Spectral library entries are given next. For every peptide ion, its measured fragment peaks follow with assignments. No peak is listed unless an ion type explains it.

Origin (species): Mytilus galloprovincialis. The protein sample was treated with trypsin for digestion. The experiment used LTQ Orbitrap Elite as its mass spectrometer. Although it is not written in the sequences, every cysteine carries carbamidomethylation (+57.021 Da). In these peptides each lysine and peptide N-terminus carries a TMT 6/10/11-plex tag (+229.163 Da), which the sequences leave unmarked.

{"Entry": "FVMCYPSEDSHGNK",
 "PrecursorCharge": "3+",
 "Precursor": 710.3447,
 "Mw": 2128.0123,
 "peaks": [
  {"moz": 104.052, "int": 5, "label": "imm M"},
  {"moz": 110.071, "int": 57, "label": "imm H"},
  {"moz": 133.043, "int": 17, "label": "imm C(cam)"},
  {"moz": 136.076, "int": 44, "label": "imm Y"},
  {"moz": 195.088, "int": 6, "label": "internal HG"},
  {"moz": 225.098, "int": 6, "label": "internal SH"},
  {"moz": 230.170, "int": 53, "label": "whole tag"},
  {"moz": 349.245, "int": 10, "label": "a1"},
  {"moz": 376.277, "int": 14, "label": "y1"},
  {"moz": 377.240, "int": 25, "label": "b1"},
  {"moz": 429.162, "int": 10, "label": "internal PSED"},
  {"moz": 448.312, "int": 8, "label": "a2"},
  {"moz": 476.308, "int": 48, "label": "b2"},
  {"moz": 490.319, "int": 19, "label": "y2"},
  {"moz": 547.341, "int": 98, "label": "y3"},
  {"moz": 607.348, "int": 66, "label": "b3"},
  {"moz": 684.399, "int": 16, "label": "y4"},
  {"moz": 739.385, "int": 40, "label": "a4"},
  {"moz": 767.378, "int": 100, "label": "b4"},
  {"moz": 771.431, "int": 15, "label": "y5"},
  {"moz": 886.457, "int": 17, "label": "y6"},
  {"moz": 902.445, "int": 31, "label": "a5"},
  {"moz": 930.441, "int": 58, "label": "b5"},
  {"moz": 1086.531, "int": 8, "label": "a7"},
  {"moz": 1102.529, "int": 10, "label": "y8"},
  {"moz": 1114.519, "int": 6, "label": "b7"},
  {"moz": 1199.585, "int": 18, "label": "y9"},
  {"moz": 1358.594, "int": 16, "label": "b9"},
  {"moz": 1445.622, "int": 15, "label": "b10"}
]}
Certainty: 0.99

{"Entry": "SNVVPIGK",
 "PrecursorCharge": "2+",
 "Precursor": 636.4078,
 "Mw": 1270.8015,
 "peaks": [
  {"moz": 230.170, "int": 79, "label": "whole tag"},
  {"moz": 317.202, "int": 7, "label": "b1"},
  {"moz": 376.276, "int": 26, "label": "y1"},
  {"moz": 431.245, "int": 30, "label": "b2"},
  {"moz": 433.297, "int": 25, "label": "y2"},
  {"moz": 502.318, "int": 41, "label": "a3"},
  {"moz": 530.313, "int": 49, "label": "b3"},
  {"moz": 601.388, "int": 17, "label": "a4"},
  {"moz": 629.382, "int": 54, "label": "b4"},
  {"moz": 643.433, "int": 100, "label": "y4"},
  {"moz": 742.502, "int": 19, "label": "y5"},
  {"moz": 1271.812, "int": 8, "label": "prec"}
]}
Certainty: 0.99